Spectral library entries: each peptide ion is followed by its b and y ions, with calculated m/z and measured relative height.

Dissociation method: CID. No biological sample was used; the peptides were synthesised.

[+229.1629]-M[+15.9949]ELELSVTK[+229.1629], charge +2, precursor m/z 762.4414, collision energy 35
376.28 50 y1
477.32 100 y2
663.42 100 y4
748.37 50 b4
776.51 100 y5
861.46 50 b5
905.55 50 y6
1018.63 50 y7
1147.68 50 y8

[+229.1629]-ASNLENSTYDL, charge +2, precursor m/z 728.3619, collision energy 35
247.13 21 y2
301.21 16 b1
410.19 37 y3
502.28 21 b3
511.24 26 y4
598.27 47 y5
615.37 63 b4
712.31 63 y6
744.41 100 b5
841.36 21 y7
858.45 68 b6
945.48 58 b7
954.44 11 y8
1046.53 95 b8
1155.52 11 y10
1209.59 63 b9
1324.62 21 b10

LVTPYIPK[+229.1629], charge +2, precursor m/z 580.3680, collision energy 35
213.16 3 b2
314.21 8 b3
375.24 4 y4(2+)
376.28 8 y1
423.77 100 y5(2+)
473.33 85 y2
474.29 99 y6(2+)
523.83 1 y7(2+)
574.32 5 b5
586.41 7 y3
687.41 45 b6
749.48 2 y4
784.46 2 b7
846.53 25 y5
947.58 3 y6

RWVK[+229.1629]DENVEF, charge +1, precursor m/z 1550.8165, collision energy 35
637.28 5 y5
752.31 5 y6
799.51 16 b4
914.54 45 b5
1043.58 39 b6
1157.63 100 b7
1208.64 66 y8
1256.69 87 b8
1385.74 84 b9
1394.72 11 y9

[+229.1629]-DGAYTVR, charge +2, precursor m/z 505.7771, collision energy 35
175.12 55 y1
274.19 7 y2
333.68 1 y6(2+)
345.20 76 b1
375.24 6 y3
402.22 7 b2
473.26 62 b3
538.30 6 y4
609.34 8 y5
636.32 36 b4
666.36 100 y6
737.37 63 b5
836.44 43 b6

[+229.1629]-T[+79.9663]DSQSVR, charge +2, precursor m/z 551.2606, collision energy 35
175.12 15 y1
274.19 6 y2
361.22 13 y3
411.18 17 b1
489.28 11 y4
526.21 87 b2
576.31 100 y5
613.24 5 b3
691.34 27 y6
741.30 8 b4
828.33 8 b5
927.40 5 b6

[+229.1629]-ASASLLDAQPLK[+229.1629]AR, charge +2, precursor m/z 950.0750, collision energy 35
301.21 3 b1
388.24 4 b2
459.28 8 b3
506.83 6 y7(2+)
546.31 11 b4
603.41 3 y3
659.39 17 b5
677.42 1 y10(2+)
716.50 1 y4
720.94 3 y11(2+)
772.48 19 b6
799.97 4 y13(2+)
813.55 33 y5
827.50 4 b12(2+)
863.02 6 b13(2+)
887.50 94 b7
958.54 5 b8
1012.65 100 y7
1086.60 25 b9
1127.67 21 y8
1240.76 18 y9
1296.74 2 b11
1353.84 7 y10
1440.87 11 y11
1511.91 4 y12
1598.94 11 y13
1653.99 4 b12
1725.03 9 b13

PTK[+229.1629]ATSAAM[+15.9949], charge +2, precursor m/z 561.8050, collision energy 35
166.05 17 y1
199.11 5 b2
237.09 38 y2
308.13 12 y3
314.21 13 b4(2+)
364.73 15 b5(2+)
395.16 21 y4
408.24 8 b6(2+)
443.76 27 b7(2+)
462.75 2 y7(2+)
479.28 100 b8(2+)
496.21 17 y5
513.28 13 y8(2+)
556.37 8 b3
567.24 2 y6
627.40 53 b4
728.45 51 b5
815.48 37 b6
886.52 67 b7
924.50 8 y7
957.56 69 b8
1025.55 3 y8

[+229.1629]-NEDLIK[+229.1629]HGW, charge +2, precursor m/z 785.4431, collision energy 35
344.21 9 b1
399.18 13 y3
473.26 19 b2
491.81 7 y6(2+)
549.32 1 y7(2+)
586.36 33 b6(2+)
588.28 100 b3
613.84 5 y8(2+)
654.89 91 b7(2+)
683.40 50 b8(2+)
701.37 26 b4
756.44 45 y4
814.45 25 b5
869.52 15 y5
982.60 77 y6
1097.63 19 y7
1171.71 24 b6
1226.67 7 y8